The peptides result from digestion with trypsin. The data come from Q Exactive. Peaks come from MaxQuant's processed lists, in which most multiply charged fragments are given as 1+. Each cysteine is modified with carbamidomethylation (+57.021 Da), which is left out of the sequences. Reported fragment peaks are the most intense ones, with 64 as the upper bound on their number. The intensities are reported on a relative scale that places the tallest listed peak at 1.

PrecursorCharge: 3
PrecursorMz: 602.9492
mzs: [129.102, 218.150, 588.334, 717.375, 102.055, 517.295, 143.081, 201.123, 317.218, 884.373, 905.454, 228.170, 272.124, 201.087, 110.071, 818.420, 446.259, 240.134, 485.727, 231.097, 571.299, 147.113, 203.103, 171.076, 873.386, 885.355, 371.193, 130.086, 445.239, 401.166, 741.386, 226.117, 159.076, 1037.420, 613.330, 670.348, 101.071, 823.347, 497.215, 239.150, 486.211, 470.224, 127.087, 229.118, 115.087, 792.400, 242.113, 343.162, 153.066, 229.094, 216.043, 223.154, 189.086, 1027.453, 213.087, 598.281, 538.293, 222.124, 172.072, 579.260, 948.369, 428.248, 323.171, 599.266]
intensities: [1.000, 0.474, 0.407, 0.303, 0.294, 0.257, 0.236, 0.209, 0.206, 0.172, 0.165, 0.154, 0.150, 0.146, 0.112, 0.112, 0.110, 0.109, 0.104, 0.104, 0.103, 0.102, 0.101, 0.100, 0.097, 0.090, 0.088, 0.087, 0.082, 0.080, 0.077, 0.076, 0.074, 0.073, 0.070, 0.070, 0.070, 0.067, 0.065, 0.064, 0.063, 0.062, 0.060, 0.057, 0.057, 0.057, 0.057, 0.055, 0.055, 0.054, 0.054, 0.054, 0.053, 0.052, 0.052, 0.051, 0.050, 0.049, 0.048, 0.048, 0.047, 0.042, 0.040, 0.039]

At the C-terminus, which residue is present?
Alanine (A)

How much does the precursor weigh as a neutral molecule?
1805.826 Da, found by subtracting 1.00728 from the m/z and multiplying the difference by 3.

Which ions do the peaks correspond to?
218.150 = y2; 317.218 = y3; 446.259 = y4; 517.295 = y5; 588.334 = y6; 717.375 = y7; 818.420 = y8; 905.454 = y9; 201.123 = y2-NH3; 428.248 = y4-H2O; 239.150 = b2-H2O; 240.134 = b2-NH3; 470.224 = b4-NH3; 598.281 = b5-H2O; 599.266 = b5-NH3; 884.373 = b8-H2O; 885.355 = b8-NH3; 101.071 = a1; 115.087 = AA-CO internal; 143.081 = AA internal; 171.076 = ST-H2O internal; 172.072 = NG internal; 189.086 = ST internal; 201.087 = EA internal; 203.103 = TE-CO internal; 213.087 = TE-H2O internal; 228.170 = VK internal; 229.118 = EV internal; 231.097 = TE internal; 272.124 = EAA internal; 371.193 = AAEV internal; 401.166 = EAAE internal; 102.055 = imm(E)

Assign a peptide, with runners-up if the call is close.
QKTEENGDSTEAAEVKA
Certainty: very high, 99%